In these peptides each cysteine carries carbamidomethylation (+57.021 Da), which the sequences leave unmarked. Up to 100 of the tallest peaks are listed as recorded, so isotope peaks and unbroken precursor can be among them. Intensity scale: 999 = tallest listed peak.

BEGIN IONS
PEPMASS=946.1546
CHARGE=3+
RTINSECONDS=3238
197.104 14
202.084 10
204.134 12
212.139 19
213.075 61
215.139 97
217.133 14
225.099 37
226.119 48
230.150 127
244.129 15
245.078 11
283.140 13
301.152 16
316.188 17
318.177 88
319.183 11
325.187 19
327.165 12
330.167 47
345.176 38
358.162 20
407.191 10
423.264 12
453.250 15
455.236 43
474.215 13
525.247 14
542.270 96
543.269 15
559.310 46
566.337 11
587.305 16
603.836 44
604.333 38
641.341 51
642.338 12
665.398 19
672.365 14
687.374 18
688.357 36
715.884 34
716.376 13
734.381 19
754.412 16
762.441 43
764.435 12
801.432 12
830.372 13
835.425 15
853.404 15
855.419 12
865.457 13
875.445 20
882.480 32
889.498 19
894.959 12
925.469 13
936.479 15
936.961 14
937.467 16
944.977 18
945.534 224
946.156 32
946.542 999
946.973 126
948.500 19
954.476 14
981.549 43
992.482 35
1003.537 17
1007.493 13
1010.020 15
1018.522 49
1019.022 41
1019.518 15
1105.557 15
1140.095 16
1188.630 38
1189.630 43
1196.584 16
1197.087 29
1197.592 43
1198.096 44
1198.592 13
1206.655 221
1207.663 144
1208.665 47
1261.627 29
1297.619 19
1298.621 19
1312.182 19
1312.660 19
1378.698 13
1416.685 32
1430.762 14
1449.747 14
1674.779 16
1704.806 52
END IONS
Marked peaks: 204.13 y2, 318.18 y3, 455.24 y4, 542.27 y5, 641.34 y6, 754.41 y7, 882.48 y8, 981.55 y9, 1206.66 y11, 603.84 y11^2+, 672.37 y12^2+, 1430.76 y13, 715.88 y13^2+, 1018.52 y18^2+, 1197.09 y21^2+, 215.14 b2, 316.19 b3, 559.31 b5, 688.36 b6, 801.43 b7, 948.50 b8, 301.15 y3-NH3, 525.25 y5-NH3, 865.46 y8-NH3, 1188.63 y11-H2O, 1189.63 y11-NH3, 936.48 y17-NH3^2+, 1010.02 y18-NH3^2+, 855.42 b15-H2O^2+, 946.16 p^3+, 197.10 internal SH-CO, 212.14 internal TK-H2O, 225.10 internal SH, 226.12 internal PQ, 230.15 internal TK, 244.13 internal KD, 245.08 internal DE, 325.19 internal PQV, 327.17 internal TKD-H2O, 345.18 internal TKD, 358.16 internal DEL, 453.25 internal PQVQ, 665.40 internal PQVQIV, 319.18 y3 13C, 543.27 y5 13C, 604.33 y11^2+ 13C, 642.34 y6 13C, 1019.02 y18^2+ 13C, 1019.52 y18^2+ 13C2, 1197.59 y21^2+ 13C, 1198.10 y21^2+ 13C2, 1198.59 y21^2+ 13C3, 1207.66 y11 13C, 1208.67 y11 13C2
Candidate: TITKDELFTIEDSHPQVQIVSHNGK (0.99)
Modified residues: none
Formula: C124H198N34O42
Monoisotopic mass: 2835.4403 Da
Error: +0.6 ppm
Matched intensity: 48%
Backbone bonds with an ion: 18 of 24
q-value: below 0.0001
Source protein: Fascin (DPMN_023724, A0A9D4LMM8)
Location: 245-269
Species: Dreissena polymorpha
Observed mass: 2835.442 Da
Residues whose order the peaks leave open: T1-I2, T9-D12, P15-Q16, G24-K25

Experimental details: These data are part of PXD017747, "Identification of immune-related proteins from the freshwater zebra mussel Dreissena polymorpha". The specimen is from Dreissena polymorpha. The study looks for immune proteins of the zebra mussel Dreissena polymorpha by exposing pooled hemolymph ex vivo for 4 h to the protozoan Cryptosporidium parvum or to RNA poly I:C (a virus mimic), against unexposed controls. Hemocytes and plasma were analysed separately by label-free shotgun proteomics, with five replicates per condition and compartment. Peptides were produced with trypsin as the protease. Mass spectrometer: Q Exactive HF.